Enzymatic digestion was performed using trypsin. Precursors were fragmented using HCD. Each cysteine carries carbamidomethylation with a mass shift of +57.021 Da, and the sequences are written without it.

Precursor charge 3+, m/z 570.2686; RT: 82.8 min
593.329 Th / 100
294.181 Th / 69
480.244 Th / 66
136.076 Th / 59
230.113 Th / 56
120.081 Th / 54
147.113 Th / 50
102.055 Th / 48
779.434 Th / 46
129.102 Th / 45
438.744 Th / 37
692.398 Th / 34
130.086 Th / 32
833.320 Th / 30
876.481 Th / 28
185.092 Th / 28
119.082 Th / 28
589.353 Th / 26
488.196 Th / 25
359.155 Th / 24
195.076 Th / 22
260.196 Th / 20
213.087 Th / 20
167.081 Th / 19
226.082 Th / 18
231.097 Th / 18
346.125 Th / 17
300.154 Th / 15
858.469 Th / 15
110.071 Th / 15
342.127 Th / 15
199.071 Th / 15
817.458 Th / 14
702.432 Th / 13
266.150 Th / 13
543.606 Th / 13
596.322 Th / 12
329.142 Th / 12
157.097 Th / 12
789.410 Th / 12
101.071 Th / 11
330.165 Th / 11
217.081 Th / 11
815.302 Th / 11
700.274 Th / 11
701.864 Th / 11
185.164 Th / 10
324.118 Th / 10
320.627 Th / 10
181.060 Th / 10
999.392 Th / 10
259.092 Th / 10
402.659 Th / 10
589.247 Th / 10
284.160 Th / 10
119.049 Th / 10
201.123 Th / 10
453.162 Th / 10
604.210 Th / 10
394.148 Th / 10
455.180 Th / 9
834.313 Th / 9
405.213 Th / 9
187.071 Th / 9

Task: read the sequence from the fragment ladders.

Precursor m/z 570.2686 at 3+ works out to 1707.784 Da neutral mass.

Stepping through the y ions from the C-terminus, beginning from water plus a proton (19.018):
y1 147.113: +128.095 = K
y2 294.181: +147.068 = F
y(n) 480.244: +186.063 = a gap that fits W, or A + D, or E + G (order open)
y(n) 593.329: +113.085 = L/I
y(n) 692.398: +99.069 = V
y(n) 779.434: +87.036 = S
y(n) 876.481: +97.047 = P
Final y -> MH+: 832.31 = an unresolved gap

b series, N-terminal end first, starting from the mass of a proton (1.007):
b2 230.113: +229.106 = a gap that fits Q + T (order open)
b3 359.155: +129.042 = E
b4 488.196: +129.041 = E
b5 589.247: +101.051 = T
b7 833.320: +244.073 = a gap that fits D + E, or M(+15.99) + P (order open)

Putting the steps together: [229.106]EET[244.073]PSVL[186.063]FK. This is not a full sequence. I and L are not distinguished.

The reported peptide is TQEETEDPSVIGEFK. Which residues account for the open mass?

The gap of 229.106 is TQ, calculated 229.106.
The gap of 244.073 is ED, calculated 244.070.
The gap of 186.063 is GE, calculated 186.064.
Whole peptide: calculated 1707.784 Da, measured 1707.784.

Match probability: 99%
Ions assigned: {"y5": 593.329, "y2": 294.181, "y4": 480.244, "b2": 230.113, "F immonium": 120.081, "y1": 147.113, "E immonium": 102.055, "y7": 779.434, "y1-H2O": 129.102, "y8²⁺": 438.744, "y6": 692.398, "y1-NH3": 130.086, "b7": 833.320, "y8": 876.481, "internal PS": 185.092, "b4": 488.196, "b3": 359.155, "b2-NH3": 213.087, "internal PS-H2O": 167.081, "internal ET": 231.097, "internal TED": 346.125, "internal IGE": 300.154, "y8-H2O": 858.469, "b3-NH3": 342.127, "internal PSV-H2O": 266.150, "internal PS-CO": 157.097, "Q immonium": 101.071, "b7-H2O": 815.302, "b6-H2O": 700.274, "b9-H2O": 999.392, "internal EE": 259.092, "b5": 589.247, "internal PSV": 284.160, "y3-H2O": 405.213, "internal GE": 187.071}